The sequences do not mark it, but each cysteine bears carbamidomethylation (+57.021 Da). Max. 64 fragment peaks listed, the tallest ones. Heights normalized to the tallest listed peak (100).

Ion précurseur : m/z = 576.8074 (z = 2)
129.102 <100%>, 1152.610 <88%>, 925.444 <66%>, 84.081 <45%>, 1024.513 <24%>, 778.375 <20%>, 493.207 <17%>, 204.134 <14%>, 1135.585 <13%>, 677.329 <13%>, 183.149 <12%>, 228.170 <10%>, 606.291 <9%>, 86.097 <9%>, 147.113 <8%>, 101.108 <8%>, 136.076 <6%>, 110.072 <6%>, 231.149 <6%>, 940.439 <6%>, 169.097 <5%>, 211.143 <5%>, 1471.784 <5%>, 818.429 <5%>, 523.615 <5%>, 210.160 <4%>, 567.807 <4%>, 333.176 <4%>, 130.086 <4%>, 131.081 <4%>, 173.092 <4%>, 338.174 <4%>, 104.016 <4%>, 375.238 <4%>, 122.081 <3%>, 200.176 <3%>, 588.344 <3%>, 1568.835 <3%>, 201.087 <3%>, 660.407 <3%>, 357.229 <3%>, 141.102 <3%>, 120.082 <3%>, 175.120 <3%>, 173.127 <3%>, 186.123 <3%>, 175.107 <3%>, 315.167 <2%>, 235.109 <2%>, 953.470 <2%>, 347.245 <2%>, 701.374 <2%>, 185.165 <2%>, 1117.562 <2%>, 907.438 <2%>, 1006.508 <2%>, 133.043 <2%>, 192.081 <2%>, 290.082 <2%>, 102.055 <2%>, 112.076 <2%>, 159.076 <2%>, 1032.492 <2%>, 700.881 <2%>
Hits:
#1 KVFTAICEGK, probability 0.99
PTMs: only the fixed ones; Elemental formula: C51H85N13O15S; Monoisotopic mass: 1151.6009 Da; Explained intensity: 79%; Observed mass: 1151.600 Da; Order taken from the database: none
Assignments: 84.081 -> immonium K-NH3 | 86.097 -> immonium L/I | 101.108 -> a1 | 102.055 -> immonium E | 120.082 -> immonium F | 129.102 -> y1-H2O | 130.086 -> y1-NH3 | 133.043 -> immonium C(cam) | 147.113 -> y1 | 186.123 -> y2-H2O | 200.176 -> a2 | 204.134 -> y2 | 210.160 -> b2-H2O | 211.143 -> b2-NH3 | 228.170 -> b2 | 315.167 -> y3-H2O | 333.176 -> y3 | 347.245 -> a3 | 357.229 -> b3-H2O | 375.238 -> b3 | 493.207 -> y4 | 567.807 -> p-H2O++ | 606.291 -> y5 | 660.407 -> b6 | 677.329 -> y6 | 778.375 -> y7 | 907.438 -> y8-H2O | 925.444 -> y8 | 1006.508 -> b9 | 1024.513 -> y9 | 1152.610 -> p

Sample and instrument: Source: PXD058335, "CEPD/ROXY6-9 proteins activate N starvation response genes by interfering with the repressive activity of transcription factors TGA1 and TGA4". Species sampled: Arabidopsis thaliana. Proximity labeling (TurboID) was used to identify proteins near the glutaredoxin-like protein ROXY9/CEPD in Arabidopsis roots, to understand how CEPDs activate nitrogen starvation response genes through TGA1/TGA4 transcription factors. Roots from UBQ10:HA2-TurboID-ROXY9 lines (cepd quadruple mutant background) and a UBQ10:HA2-TurboID control line, grown under full-nutrition or full-to-low nitrogen transfer regimes, were biotin-labeled in 4 independent experiments. Conditions of this sample: strain: Col-0; material: root; treatment: biotin 150 µM, 1 h; extract: streptavidin pull-down of biotinylated proteins. The peptides come from proteins digested with trypsin. Mass spectrometer: Q Exactive HF. Fragment m/z values are singly charged equivalents where a charge could be assigned, and as recorded otherwise.